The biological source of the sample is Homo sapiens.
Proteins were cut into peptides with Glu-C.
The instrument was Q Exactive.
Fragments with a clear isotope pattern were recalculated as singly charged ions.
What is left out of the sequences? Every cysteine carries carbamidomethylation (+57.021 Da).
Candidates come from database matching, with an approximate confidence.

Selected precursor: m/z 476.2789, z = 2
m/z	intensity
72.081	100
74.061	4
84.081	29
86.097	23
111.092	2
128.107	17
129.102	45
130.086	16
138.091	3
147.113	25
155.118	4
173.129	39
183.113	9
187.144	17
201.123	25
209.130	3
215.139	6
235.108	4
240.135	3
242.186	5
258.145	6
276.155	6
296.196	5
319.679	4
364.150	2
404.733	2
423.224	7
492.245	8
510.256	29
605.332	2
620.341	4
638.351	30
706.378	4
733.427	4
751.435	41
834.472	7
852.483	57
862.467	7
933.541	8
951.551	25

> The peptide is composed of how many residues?
8 residues.

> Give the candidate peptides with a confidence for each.
1. VTLKSFEK, probability 99%

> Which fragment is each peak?
y1 at 147.11, y2 at 276.16, y3 at 423.22, y4 at 510.26, y5 at 638.35, y5(2+) at 319.68, y6 at 751.44, y7 at 852.48, b2 at 201.12, y1-H2O at 129.10, y1-NH3 at 130.09, y2-H2O at 258.15, y4-H2O at 492.25, y5-H2O at 620.34, y6-H2O at 733.43, y7-H2O at 834.47, b2-H2O at 183.11, b3-H2O at 296.20, a2 at 173.13, precursor at 951.55, internal TL-CO at 187.14, internal TL at 215.14, internal SF at 235.11, internal LK at 242.19, internal SFE at 364.15, imm(V) at 72.08, imm(T) at 74.06, imm(K-NH3) at 84.08, imm(L/I) at 86.10

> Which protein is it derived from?
Peptidyl-prolyl cis-trans isomerase FKBP5 (FKBP5, Q13451), residues 245 to 252.

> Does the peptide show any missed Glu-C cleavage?
Missed cleavage count: 1; located after E7.

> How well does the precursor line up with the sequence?
Calculated m/z: 476.2791; error: -0.5 ppm.

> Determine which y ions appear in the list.
y1, y2, y3, y4, y5, y6 and y7.